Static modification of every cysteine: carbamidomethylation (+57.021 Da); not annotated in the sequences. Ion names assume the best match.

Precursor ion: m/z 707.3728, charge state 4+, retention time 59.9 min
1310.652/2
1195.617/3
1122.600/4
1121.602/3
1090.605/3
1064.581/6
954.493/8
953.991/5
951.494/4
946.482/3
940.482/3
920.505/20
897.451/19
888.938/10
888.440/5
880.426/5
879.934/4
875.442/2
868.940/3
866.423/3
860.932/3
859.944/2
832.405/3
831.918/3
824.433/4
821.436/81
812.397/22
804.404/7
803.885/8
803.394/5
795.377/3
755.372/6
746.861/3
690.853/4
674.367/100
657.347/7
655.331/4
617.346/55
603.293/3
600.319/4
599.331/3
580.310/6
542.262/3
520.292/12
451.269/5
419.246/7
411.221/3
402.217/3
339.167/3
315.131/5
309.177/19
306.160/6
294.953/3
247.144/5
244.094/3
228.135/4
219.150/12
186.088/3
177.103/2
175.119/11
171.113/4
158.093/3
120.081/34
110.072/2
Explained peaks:
y1 +R	175.119
y2 +M	306.160
y3 +L	419.246
y4 +T	520.292
y5 +P	617.346
y5^2+	309.177
y6 +G	674.367
y7 +F	821.436
y7^2+	411.221
y8 +V	920.505
y10 +GI	1090.605
b4	451.269
b5 +E	580.310
b8 +KEN	951.494
b9 +L	1064.581
b10 +M	1195.617
b11^2+ +N	655.331
b12^2+ +A	690.853
b13^2+ +E	755.372
b14^2+ +N	812.397
b15^2+ +L	868.940
b16^2+ +G	897.451
b17^2+ +I	953.991
y1-17	158.093
y3-17	402.217
y5-18	599.331
y5-17	600.319
y6-17	657.347
y7-17	804.404
b13-17^2+	746.861
b14-18^2+	803.394
b14-17^2+	803.885
b16-18^2+	888.440
b16-17^2+	888.938
internal-LG	171.113
internal-NA	186.088
internal-VF-28	219.150
internal-NL	228.135
internal-EN	244.094
internal-VF	247.144
internal-NAE	315.131
H immonium	110.072
F immonium	120.081
b17^2+ iso1	954.493
Suggested sequence: VTLHEKENLMNAENLGIVFGPTLMR
Est. probability: 99%
Also possible: -
Elemental formula: C124H204N34O37S2 | Matched intensity: 90% | Bond coverage: 19 of 24 | Species: Homo sapiens | Residues the ladder does not order: V1-H4, K6-N8

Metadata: This sample is of Homo sapiens origin. For digestion, trypsin was used. The peptide ions were fragmented by HCD.